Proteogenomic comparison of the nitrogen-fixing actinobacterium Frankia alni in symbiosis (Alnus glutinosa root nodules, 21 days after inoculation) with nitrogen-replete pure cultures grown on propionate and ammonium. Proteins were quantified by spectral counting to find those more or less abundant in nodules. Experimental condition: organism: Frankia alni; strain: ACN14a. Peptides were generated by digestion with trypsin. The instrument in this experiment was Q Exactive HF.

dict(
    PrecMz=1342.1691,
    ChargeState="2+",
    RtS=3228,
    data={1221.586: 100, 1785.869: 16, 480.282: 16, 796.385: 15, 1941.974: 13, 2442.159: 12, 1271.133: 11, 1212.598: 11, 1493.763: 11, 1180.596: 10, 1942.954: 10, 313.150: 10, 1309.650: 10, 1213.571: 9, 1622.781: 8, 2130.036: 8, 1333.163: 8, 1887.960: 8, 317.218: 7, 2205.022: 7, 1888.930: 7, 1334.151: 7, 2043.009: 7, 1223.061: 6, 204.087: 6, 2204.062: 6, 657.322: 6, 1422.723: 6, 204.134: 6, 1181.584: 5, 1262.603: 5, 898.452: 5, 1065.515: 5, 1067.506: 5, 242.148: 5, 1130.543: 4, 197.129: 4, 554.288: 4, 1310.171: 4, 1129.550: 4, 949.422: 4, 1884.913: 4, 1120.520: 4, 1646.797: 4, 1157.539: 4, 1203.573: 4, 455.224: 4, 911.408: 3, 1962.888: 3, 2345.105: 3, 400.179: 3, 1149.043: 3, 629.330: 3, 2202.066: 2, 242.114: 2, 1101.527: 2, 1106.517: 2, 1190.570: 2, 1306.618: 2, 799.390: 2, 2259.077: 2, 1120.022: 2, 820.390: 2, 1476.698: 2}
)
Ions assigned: y2 at 204.134, y3 at 317.218, y4 at 480.282, y8 at 796.385, y9 at 911.408, y10 at 1067.506, y11 at 1180.596, y12 at 1309.650, y13 at 1422.723, y14 at 1493.763, y15 at 1622.781, y16 at 1785.869, y17 at 1884.913, y18 at 1941.974, y19 at 2043.009, y20 at 2130.036, y20²⁺ at 1065.515, y22²⁺ at 1129.550, y23 at 2345.105, y24 at 2442.159, y24²⁺ at 1221.586, y25²⁺ at 1271.133, b3 at 242.148, b7 at 554.288, b10 at 799.390, b11 at 898.452, b13 at 1190.570, b19 at 1887.960, b23 at 2204.062, y24-H2O²⁺ at 1212.598, y25-NH3²⁺ at 1262.603, p-H2O²⁺ at 1333.163, int VP at 197.129, int PSG at 242.114, int PSGA at 313.150
Rank 1: AAVPSGASTGVYEALELRDGGSDYLGK
Confidence: 99%
Molecular formula: C116H183N31O42
Calculated mass: 2682.3137 Da
Share of listed intensity explained: 74%
Cleavages seen: 20 of 26
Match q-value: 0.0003